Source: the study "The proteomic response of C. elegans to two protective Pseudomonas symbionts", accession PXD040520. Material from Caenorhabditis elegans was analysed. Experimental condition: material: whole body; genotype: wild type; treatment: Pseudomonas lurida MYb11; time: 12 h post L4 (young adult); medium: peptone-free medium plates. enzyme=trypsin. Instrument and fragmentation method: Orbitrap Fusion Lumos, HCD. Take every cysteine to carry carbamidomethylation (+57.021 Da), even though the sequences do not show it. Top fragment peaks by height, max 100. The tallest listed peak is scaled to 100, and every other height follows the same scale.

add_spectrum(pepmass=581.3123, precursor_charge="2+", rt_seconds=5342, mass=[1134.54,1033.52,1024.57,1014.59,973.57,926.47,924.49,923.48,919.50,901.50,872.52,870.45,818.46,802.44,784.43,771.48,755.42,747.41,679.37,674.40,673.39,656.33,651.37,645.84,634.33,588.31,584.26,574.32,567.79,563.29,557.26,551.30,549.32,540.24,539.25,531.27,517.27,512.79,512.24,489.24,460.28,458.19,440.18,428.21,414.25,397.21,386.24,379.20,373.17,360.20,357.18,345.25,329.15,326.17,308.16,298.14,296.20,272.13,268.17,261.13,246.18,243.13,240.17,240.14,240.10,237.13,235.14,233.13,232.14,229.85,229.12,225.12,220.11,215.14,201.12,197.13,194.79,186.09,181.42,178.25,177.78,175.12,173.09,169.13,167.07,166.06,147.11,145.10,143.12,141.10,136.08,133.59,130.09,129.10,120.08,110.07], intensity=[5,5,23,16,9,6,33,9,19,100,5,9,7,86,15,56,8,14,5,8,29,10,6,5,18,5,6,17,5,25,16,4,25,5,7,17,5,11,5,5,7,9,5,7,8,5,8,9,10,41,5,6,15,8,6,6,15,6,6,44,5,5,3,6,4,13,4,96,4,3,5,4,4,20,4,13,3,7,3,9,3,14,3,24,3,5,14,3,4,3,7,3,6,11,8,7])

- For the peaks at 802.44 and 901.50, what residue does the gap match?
  The difference is 99.06, which corresponds to valine (V), residue mass 99.07.

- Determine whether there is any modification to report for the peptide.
  Yes. Mods: oxidation on M1.

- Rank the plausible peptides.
  M(+15.99)LVEVNDVVK [very high, 99%]

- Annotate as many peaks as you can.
  147.11 -> y1 +K | 246.18 -> y2 +V | 345.25 -> y3 +V | 460.28 -> y4 +D | 574.32 -> y5 +N | 673.39 -> y6 +V | 802.44 -> y7 +E | 901.50 -> y8 +V | 1014.59 -> y9 +L | 261.13 -> b2 +M(+15.99)L | 360.20 -> b3 +V | 489.24 -> b4 +E | 588.31 -> b5 +V | 129.10 -> y1-H2O | 130.09 -> y1-NH3 | 784.43 -> y7-H2O | 197.13 -> b2-CH4SO | 296.20 -> b3-CH4SO | 233.13 -> a2 | 549.32 -> precursor-CH4SO^2 | 201.12 -> internal VE-CO | 229.12 -> internal VE | 329.15 -> internal VND | 428.21 -> internal VNDV | 458.19 -> internal EVND

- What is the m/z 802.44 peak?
  For m/z 802.44, the assignment is y7: the last 7 residues (EVNDVVK), charge 1+.

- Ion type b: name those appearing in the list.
  b2, b3, b4 and b5.

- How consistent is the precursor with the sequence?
  The calculated value is m/z 581.3128, and the resulting error is -0.9 ppm.